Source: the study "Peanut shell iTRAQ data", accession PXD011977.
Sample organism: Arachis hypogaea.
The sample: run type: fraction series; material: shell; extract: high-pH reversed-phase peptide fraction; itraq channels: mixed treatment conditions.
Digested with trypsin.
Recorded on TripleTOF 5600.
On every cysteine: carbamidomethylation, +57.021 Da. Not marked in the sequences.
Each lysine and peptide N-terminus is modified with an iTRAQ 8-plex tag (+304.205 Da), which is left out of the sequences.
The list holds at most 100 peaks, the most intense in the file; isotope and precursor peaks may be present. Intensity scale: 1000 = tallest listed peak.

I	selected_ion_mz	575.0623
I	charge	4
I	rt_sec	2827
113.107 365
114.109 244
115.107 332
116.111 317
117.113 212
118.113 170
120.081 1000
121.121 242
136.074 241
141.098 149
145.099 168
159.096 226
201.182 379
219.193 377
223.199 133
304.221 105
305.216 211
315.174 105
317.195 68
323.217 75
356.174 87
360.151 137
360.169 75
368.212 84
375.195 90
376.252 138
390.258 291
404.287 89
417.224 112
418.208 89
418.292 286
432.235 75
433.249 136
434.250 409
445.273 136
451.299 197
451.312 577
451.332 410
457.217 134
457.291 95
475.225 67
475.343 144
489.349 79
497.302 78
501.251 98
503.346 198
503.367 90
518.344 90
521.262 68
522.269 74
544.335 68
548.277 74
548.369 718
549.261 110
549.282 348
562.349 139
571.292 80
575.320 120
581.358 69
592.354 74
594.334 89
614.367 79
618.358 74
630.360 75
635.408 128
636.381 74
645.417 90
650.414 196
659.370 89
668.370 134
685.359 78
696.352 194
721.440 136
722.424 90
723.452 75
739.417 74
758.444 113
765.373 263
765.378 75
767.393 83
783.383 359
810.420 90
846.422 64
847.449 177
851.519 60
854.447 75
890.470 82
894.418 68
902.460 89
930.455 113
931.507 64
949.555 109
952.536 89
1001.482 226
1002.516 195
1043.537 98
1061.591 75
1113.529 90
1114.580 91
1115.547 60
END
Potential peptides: {"EDFSFALFSGGLSSPK": 0.99}
Mods: only the fixed ones; Molecular formula: C92[13C]14H161N23[15N]2O31; Mass error: +0.0 ppm; Backbone bonds with an ion: 12 of 15; Taxon: Arachis hypogaea; Residues the ladder does not order: F8-S9, G10-L12
Fragment matches:
451.31	y1
548.37	y2
635.41	y3
722.42	y4
949.56	y7
434.25	b1
549.28	b2
696.35	b3
783.38	b4
930.46	b5
1001.48	b6
1114.58	b7
765.37	b4-H2O
902.46	a5
113.11	reporter
114.11	reporter
115.11	reporter
116.11	reporter
117.11	reporter
118.11	reporter
121.12	reporter